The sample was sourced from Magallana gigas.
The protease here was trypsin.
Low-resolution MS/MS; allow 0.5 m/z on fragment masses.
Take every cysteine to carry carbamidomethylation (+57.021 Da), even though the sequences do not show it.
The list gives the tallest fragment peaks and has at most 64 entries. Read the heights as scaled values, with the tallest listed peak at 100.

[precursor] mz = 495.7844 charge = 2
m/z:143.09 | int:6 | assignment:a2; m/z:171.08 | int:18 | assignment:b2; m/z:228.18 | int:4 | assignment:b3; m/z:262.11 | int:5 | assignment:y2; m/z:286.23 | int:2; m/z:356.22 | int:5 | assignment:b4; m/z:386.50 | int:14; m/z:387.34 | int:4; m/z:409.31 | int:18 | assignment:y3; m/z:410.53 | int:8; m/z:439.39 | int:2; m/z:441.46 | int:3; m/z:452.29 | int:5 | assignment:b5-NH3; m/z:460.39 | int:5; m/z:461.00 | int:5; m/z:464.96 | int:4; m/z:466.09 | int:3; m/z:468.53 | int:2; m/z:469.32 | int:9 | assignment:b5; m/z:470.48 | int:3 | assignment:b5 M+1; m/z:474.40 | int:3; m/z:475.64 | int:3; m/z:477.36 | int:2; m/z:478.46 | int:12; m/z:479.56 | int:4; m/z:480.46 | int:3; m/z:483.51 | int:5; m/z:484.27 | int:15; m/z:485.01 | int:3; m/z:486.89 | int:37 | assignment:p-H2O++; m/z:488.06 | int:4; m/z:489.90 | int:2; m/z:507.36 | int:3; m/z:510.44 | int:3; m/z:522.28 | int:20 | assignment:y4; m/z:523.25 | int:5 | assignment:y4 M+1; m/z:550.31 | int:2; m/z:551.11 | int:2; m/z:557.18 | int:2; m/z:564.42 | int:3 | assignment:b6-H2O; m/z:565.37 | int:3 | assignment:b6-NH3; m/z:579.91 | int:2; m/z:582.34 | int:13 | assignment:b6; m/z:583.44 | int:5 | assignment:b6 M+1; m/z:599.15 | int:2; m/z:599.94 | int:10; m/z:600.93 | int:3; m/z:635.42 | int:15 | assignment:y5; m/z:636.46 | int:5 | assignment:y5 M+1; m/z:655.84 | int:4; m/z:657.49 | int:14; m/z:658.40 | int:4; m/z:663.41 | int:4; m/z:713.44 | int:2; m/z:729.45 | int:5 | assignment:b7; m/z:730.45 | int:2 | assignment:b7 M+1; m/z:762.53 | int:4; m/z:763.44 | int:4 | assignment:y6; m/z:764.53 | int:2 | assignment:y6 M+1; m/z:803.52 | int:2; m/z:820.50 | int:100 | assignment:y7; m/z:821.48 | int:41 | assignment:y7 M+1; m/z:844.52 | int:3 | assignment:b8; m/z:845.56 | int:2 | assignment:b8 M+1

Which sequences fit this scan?
AVGQILFDK
Confidence: 99%

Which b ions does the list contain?
b2, b3, b4, b5, b6, b7 and b8.

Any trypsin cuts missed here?
There are none.